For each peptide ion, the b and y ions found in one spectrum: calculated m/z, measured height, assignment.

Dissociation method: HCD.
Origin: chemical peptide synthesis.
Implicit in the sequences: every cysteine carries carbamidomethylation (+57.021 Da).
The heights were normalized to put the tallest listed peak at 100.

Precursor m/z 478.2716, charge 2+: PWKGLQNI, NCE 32
1) [858.483,60.0] <y7>
2) [824.441,29.0] <b7>
3) [710.398,34.0] <b6>
4) [672.404,38.0] <y6>
5) [284.139,74.0] <b2>
6) [246.145,48.0] <y2>
7) [132.102,100.0] <y1>

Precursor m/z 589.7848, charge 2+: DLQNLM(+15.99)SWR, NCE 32
1) [950.451,42.0] <y7>
2) [822.393,100.0] <y6>
3) [708.350,46.0] <y5>
4) [595.266,75.0] <y4>
5) [584.304,12.0] <b5>
6) [532.271,7.0] <y8^2>
7) [475.729,8.0] <y7^2>
8) [471.220,11.0] <b4>
9) [448.230,70.0] <y3>
10) [361.198,22.0] <y2>
11) [357.177,18.0] <b3>
12) [354.679,8.0] <y5^2>
13) [298.136,1.0] <y4^2>
14) [229.118,48.0] <b2>
15) [175.119,35.0] <y1>

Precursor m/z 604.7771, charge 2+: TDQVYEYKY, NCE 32
1) [1107.499,11.0] <y8>
2) [992.472,20.0] <y7>
3) [864.414,35.0] <y6>
4) [765.345,85.0] <y5>
5) [607.272,6.0] <b5>
6) [602.282,32.0] <y4>
7) [473.239,63.0] <y3>
8) [444.209,20.0] <b4>
9) [345.140,100.0] <b3>
10) [310.176,91.0] <y2>
11) [217.082,78.0] <b2>
12) [182.081,37.0] <y1>

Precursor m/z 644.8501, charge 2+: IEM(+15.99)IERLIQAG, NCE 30
1) [1142.624,19.0] <b9>
2) [1046.566,41.0] <y9>
3) [1014.565,100.0] <b8>
4) [901.481,69.0] <b7>
5) [899.531,56.0] <y8>
6) [788.397,30.0] <b6>
7) [786.447,49.0] <y7>
8) [657.404,17.0] <y6>
9) [607.334,14.0] <b10^2>
10) [571.816,16.0] <b9^2>
11) [507.786,14.0] <b8^2>
12) [451.244,48.0] <b7^2>
13) [394.702,31.0] <b6^2>
14) [390.169,40.0] <b3>
15) [388.219,7.0] <y4>
16) [275.135,28.0] <y3>
17) [243.134,71.0] <b2>
18) [147.076,28.0] <y2>

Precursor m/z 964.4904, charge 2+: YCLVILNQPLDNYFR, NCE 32
1) [1604.880,12.0] <y13>
2) [1491.795,20.0] <y12>
3) [1392.727,61.0] <y11>
4) [1279.643,75.0] <y10>
5) [1166.559,68.0] <y9>
6) [1101.576,1.0] <b9>
7) [1052.516,22.0] <y8>
8) [1004.523,2.0] <b8>
9) [924.457,95.0] <y7>
10) [876.465,1.0] <b7>
11) [827.405,3.0] <y6>
12) [762.422,3.0] <b6>
13) [714.321,9.0] <y5>
14) [649.338,14.0] <b5>
15) [599.294,45.0] <y4>
16) [536.254,39.0] <b4>
17) [485.251,5.0] <y3>
18) [437.185,100.0] <b3>
19) [324.101,88.0] <b2>
20) [322.187,8.0] <y2>
21) [175.119,12.0] <y1>

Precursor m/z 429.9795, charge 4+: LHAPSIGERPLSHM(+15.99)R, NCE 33
1) [756.382,6.0] <y6>
2) [698.362,13.4] <y12^2>
3) [649.835,61.2] <y11^2>
4) [606.319,22.4] <y10^2>
5) [549.777,68.7] <y9^2>
6) [546.245,4.5] <y4>
7) [521.267,4.5] <y8^2>
8) [506.272,19.4] <b5>
9) [481.264,4.5] <b9^2>
10) [465.910,14.9] <y12^3>
11) [459.213,6.0] <y3>
12) [456.745,4.5] <y7^2>
13) [366.854,1.5] <y9^3>
14) [322.187,49.2] <b3>
15) [322.154,4.5] <y2>
16) [251.150,100.0] <b2>
17) [230.110,1.5] <y3^2>
18) [175.119,16.4] <y1>

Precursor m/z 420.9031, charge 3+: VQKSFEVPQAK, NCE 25
1) [905.473,10.0] <y8>
2) [818.441,6.0] <y7>
3) [719.372,26.0] <b6>
4) [671.372,7.0] <y6>
5) [590.330,1.0] <b5>
6) [581.317,13.0] <y10^2>
7) [542.330,14.0] <y5>
8) [517.287,17.0] <y9^2>
9) [443.261,100.0] <y4>
10) [409.724,4.0] <y7^2>
11) [360.190,8.0] <b6^2>
12) [346.208,2.0] <y3>
13) [271.668,2.0] <y5^2>
14) [228.134,7.0] <b2>
15) [222.134,21.0] <y4^2>
16) [218.150,7.0] <y2>
17) [147.113,3.0] <y1>

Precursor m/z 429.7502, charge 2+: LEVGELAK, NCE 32
1) [745.409,43.0] <y7>
2) [616.366,100.0] <y6>
3) [528.266,3.0] <b5>
4) [517.298,47.0] <y5>
5) [460.277,5.0] <y4>
6) [399.224,10.0] <b4>
7) [373.208,7.0] <y7^2>
8) [331.234,27.0] <y3>
9) [243.134,54.0] <b2>
10) [218.150,27.0] <y2>
11) [147.113,14.0] <y1>

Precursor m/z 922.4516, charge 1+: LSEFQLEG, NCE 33
1) [847.420,4.7] <b7>
2) [718.377,23.4] <b6>
3) [605.293,76.6] <b5>
4) [593.293,4.7] <y5>
5) [477.234,64.1] <b4>
6) [446.225,14.1] <y4>
7) [330.166,100.0] <b3>
8) [318.166,9.4] <y3>
9) [205.082,14.1] <y2>
10) [201.123,40.6] <b2>

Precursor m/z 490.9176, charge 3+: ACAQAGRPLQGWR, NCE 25
1) [756.415,2.0] <y6>
2) [700.354,100.0] <y12^2>
3) [620.339,100.0] <y11^2>
4) [584.820,34.0] <y10^2>
5) [520.791,23.0] <y9^2>
6) [485.272,13.0] <y8^2>
7) [303.112,5.0] <b3>
8) [232.075,19.0] <b2>
9) [175.119,2.0] <y1>

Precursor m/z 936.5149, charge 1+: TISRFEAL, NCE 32
1) [835.467,9.0] <y7>
2) [805.420,38.0] <b7>
3) [734.383,100.0] <b6>
4) [722.383,16.0] <y6>
5) [635.351,8.0] <y5>
6) [605.341,12.0] <b5>
7) [479.250,7.0] <y4>
8) [458.272,75.0] <b4>
9) [302.171,7.0] <b3>
10) [215.139,39.0] <b2>
11) [203.139,6.0] <y2>
12) [132.102,3.0] <y1>

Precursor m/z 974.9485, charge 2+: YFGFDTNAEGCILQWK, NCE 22
1) [1802.784,5.0] <b15>
2) [1638.758,26.0] <y14>
3) [1616.705,20.0] <b14>
4) [1581.737,8.0] <y13>
5) [1488.646,18.0] <b13>
6) [1434.668,48.0] <y12>
7) [1375.562,10.0] <b12>
8) [1319.641,42.0] <y11>
9) [1262.478,8.0] <b11>
10) [1218.594,45.0] <y10>
11) [1104.551,45.0] <y9>
12) [1102.448,5.0] <b10>
13) [1045.426,27.0] <b9>
14) [1033.514,71.0] <y8>
15) [916.384,21.0] <b8>
16) [904.471,92.0] <y7>
17) [893.417,22.0] <y15^2>
18) [847.449,16.0] <y6>
19) [845.346,14.0] <b7>
20) [819.883,57.0] <y14^2>
21) [791.372,10.0] <y13^2>
22) [731.304,17.0] <b6>
23) [687.419,18.0] <y5>
24) [660.324,3.0] <y11^2>
25) [630.256,38.0] <b5>
26) [574.335,56.0] <y4>
27) [515.229,19.0] <b4>
28) [461.251,75.0] <y3>
29) [368.160,38.0] <b3>
30) [333.192,100.0] <y2>
31) [311.139,41.0] <b2>
32) [147.113,30.0] <y1>

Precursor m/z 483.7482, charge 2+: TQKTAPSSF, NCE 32
1) [801.410,7.0] <b8>
2) [737.383,30.0] <y7>
3) [714.378,8.0] <b7>
4) [627.346,3.0] <b6>
5) [530.293,22.0] <b5>
6) [508.240,5.0] <y5>
7) [459.256,10.0] <b4>
8) [437.203,29.0] <y4>
9) [358.208,4.0] <b3>
10) [253.118,45.0] <y2>
11) [230.114,31.0] <b2>
12) [166.086,100.0] <y1>